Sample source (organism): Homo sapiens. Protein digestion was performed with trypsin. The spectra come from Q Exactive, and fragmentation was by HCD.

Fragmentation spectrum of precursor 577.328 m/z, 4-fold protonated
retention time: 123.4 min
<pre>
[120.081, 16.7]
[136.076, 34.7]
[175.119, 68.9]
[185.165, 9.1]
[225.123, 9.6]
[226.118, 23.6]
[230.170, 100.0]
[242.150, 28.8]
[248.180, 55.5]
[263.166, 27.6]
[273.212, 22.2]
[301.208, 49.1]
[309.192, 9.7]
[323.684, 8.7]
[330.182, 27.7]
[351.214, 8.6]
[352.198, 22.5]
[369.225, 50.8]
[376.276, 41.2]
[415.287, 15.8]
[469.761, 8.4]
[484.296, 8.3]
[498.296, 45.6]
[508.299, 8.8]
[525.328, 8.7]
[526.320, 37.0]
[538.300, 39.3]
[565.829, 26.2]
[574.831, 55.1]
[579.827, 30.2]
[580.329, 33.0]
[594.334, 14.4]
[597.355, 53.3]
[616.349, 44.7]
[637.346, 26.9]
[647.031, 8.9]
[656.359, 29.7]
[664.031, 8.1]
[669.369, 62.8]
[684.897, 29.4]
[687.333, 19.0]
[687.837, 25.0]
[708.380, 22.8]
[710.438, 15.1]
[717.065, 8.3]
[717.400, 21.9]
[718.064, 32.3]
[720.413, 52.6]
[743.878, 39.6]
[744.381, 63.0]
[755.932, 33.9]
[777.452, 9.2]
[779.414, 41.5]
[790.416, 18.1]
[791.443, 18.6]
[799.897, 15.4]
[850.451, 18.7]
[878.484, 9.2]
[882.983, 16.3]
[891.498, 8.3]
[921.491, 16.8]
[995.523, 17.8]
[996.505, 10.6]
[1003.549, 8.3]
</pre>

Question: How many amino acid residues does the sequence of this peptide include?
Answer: It has 19 residues.

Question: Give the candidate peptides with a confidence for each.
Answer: [TMT6plex]-APQALERYPLAAAAERPPR, probability 99%

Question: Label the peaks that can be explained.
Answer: imm. Y = 136.076, y1 = 175.119, int(PQ) = 226.118, tag ion = 230.170, y4++ = 263.166, a1 = 273.212, b1 = 301.208, y3-H2O = 351.214, y3-NH3 = 352.198, y3 = 369.225, y9++ = 469.761, b7++ = 498.296, y4 = 525.328, b3 = 526.320, y11-H2O++ = 565.829, y11++ = 574.831, b8++ = 579.827, b4-NH3 = 580.329, y16+++ = 594.334, b4 = 597.355, y5-NH3 = 637.346, y12++ = 656.359, y18+++ = 669.369, b10++ = 684.897, y6-NH3 = 708.380, b5 = 710.438, b11++ = 720.413, b12++ = 755.932, y7-NH3 = 779.414, y14-NH3++ = 790.416, y8-NH3 = 850.451, b15-NH3++ = 882.983, b15++ = 891.498, y9-NH3 = 921.491, y18++ = 1003.549

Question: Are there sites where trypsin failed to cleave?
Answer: Missed cleavage count: 1; located after R7.